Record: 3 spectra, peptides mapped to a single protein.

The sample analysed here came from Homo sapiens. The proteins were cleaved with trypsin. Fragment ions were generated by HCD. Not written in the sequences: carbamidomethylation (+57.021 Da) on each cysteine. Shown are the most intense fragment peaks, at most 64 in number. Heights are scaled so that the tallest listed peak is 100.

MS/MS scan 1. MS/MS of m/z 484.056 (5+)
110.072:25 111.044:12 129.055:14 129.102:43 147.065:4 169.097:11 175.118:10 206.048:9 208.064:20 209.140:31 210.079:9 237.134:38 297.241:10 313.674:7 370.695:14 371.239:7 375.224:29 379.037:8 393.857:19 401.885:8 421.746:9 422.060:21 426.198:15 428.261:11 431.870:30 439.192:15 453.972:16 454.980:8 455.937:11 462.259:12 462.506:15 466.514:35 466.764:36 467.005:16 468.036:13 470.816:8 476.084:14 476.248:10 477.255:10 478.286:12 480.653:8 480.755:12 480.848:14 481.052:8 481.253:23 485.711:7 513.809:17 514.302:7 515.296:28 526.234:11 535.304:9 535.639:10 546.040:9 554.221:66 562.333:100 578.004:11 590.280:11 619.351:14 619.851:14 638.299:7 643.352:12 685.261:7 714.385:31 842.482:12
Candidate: HVSDDMKTHKNPALKAQSGPVR
Reliability: 99%
Fragment assignments: 175.118 -> y1; 371.239 -> y3; 428.261 -> y4; 515.296 -> y5; 643.352 -> y6; 714.385 -> y7; 842.482 -> y8; 421.746 -> y8++; 478.286 -> y9++; 513.809 -> y10++; 562.333 -> y11++; 375.224 -> y11+++; 619.351 -> y12++; 455.937 -> y13+++; 535.304 -> y15+++; 578.004 -> y16+++; 237.134 -> b2; 439.192 -> b4; 554.221 -> b5; 685.261 -> b6; 526.234 -> b9++; 590.280 -> b10++; 393.857 -> b10+++; 431.870 -> b11+++; 638.299 -> b11-H2O++; 209.140 -> a2; 480.653 -> parent-NH3^5; 169.097 -> int PA; 477.255 -> int HKNP; 481.253 -> int THKN; 110.072 -> imm H; 535.639 -> y15+++ isotope; 619.851 -> y12++ isotope

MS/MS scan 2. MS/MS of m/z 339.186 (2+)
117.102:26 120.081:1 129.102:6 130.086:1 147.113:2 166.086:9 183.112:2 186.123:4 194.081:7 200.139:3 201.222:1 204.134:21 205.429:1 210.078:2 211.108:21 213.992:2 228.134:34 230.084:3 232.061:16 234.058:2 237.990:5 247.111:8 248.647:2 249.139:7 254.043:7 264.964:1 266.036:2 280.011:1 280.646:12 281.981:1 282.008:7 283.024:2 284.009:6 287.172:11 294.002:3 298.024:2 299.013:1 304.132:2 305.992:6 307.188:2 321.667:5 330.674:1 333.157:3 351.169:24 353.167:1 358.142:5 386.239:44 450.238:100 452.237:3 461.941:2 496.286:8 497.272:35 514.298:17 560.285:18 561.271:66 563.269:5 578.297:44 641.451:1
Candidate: VQVM[+15.9949]GK
Reliability: 99%
Fragment assignments: 147.113 -> y1; 204.134 -> y2; 351.169 -> y3; 450.238 -> y4; 578.297 -> y5; 228.134 -> b2; 129.102 -> y1-H2O; 130.086 -> y1-NH3; 186.123 -> y2-H2O; 287.172 -> y3-CH4SO; 333.157 -> y3-H2O; 386.239 -> y4-CH4SO; 514.298 -> y5-CH4SO; 561.271 -> y5-NH3; 211.108 -> b2-NH3; 200.139 -> a2; 307.188 -> parent-CH4SO++; 330.674 -> parent-NH3++; 247.111 -> int VM[+15.9949]; 304.132 -> int VM[+15.9949]G

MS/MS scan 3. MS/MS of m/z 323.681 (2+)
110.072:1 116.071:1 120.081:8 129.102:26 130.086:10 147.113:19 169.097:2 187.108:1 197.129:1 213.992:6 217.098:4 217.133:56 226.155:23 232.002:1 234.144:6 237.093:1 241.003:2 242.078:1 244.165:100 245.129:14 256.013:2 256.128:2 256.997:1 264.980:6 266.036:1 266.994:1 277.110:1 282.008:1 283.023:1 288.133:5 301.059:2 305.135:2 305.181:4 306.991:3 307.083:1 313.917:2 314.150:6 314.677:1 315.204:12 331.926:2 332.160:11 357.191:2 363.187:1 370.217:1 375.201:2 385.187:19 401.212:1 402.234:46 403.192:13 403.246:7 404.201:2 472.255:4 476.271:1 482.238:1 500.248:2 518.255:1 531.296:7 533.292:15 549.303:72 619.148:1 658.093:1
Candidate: PFSAPK
Reliability: 98%
Fragment assignments: 147.113 -> y1; 244.165 -> y2; 315.204 -> y3; 402.234 -> y4; 549.303 -> y5; 245.129 -> b2; 332.160 -> b3; 500.248 -> b5; 129.102 -> y1-H2O; 130.086 -> y1-NH3; 226.155 -> y2-H2O; 531.296 -> y5-H2O; 314.150 -> b3-H2O; 385.187 -> b4-H2O; 482.238 -> b5-H2O; 217.133 -> a2; 472.255 -> a5; 314.677 -> parent-H2O++; 169.097 -> int AP; 256.128 -> int SAP; 120.081 -> imm F

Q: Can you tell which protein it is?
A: Adenylyl cyclase-associated protein 1 (CAP1, Q01518).

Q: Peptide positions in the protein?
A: HVSDDMKTHKNPALKAQSGPVR (273-294), PFSAPK (299-304), VQVMGK (399-404).

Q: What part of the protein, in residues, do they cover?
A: Coverage: 34 of 475 residues, 7%.